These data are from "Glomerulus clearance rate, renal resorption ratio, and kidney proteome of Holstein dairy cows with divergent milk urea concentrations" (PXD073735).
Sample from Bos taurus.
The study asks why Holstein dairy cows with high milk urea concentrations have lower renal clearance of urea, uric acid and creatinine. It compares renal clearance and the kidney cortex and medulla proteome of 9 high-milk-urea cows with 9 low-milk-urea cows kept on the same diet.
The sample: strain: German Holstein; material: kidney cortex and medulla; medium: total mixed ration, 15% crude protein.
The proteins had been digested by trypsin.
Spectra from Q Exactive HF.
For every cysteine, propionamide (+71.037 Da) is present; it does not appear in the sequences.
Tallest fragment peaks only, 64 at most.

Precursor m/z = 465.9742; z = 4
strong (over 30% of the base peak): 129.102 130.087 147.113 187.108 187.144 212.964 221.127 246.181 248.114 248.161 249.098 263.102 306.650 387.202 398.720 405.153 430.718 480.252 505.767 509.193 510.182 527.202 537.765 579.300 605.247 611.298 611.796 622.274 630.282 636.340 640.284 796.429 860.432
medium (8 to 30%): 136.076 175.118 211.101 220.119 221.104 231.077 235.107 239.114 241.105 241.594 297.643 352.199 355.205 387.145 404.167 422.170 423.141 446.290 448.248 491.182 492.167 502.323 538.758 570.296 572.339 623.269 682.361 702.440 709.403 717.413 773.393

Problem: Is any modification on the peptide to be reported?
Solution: Yes, it bears oxidation on M11.

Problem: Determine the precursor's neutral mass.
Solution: By the relation M = (m/z − 1.00728) × 4, M is 1859.868 Da.

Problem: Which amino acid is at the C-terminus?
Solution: K, lysine.

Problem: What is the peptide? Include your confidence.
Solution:
1. QHCSLFDVSHM[Oxidation]LQTK, 99%

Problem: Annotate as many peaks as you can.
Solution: 430.718 (y7++), 537.765 (y9++), 187.108 (int VS), 129.102 (y1-H2O), 263.102 (int FD), 147.113 (y1), 509.193 (b4-H2O), 611.796 (y10++ 13C), 248.161 (y2), 387.202 (y6++), 527.202 (b4), 249.098 (b2-NH3), 579.300 (y10-CH4SO++), 611.298 (y10++), 510.182 (b4-NH3), 796.429 (y7-CH4SO), 480.252 (y8++), 130.087 (y1-NH3), 398.720 (y7-CH4SO++), 636.340 (y5), 640.284 (b5), 860.432 (y7), 505.767 (y9-CH4SO++), 622.274 (b5-H2O), 248.114 (b2-H2O), 572.339 (y5-CH4SO), 773.393 (y6), 235.107 (int FD-CO), 355.205 (y6-CH4SO++), 423.141 (b3-NH3), 709.403 (y6-CH4SO)

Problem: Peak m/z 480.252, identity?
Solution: Identity of m/z 480.252: y8++ - the last 8 residues (VSHMLQTK), charge 2+.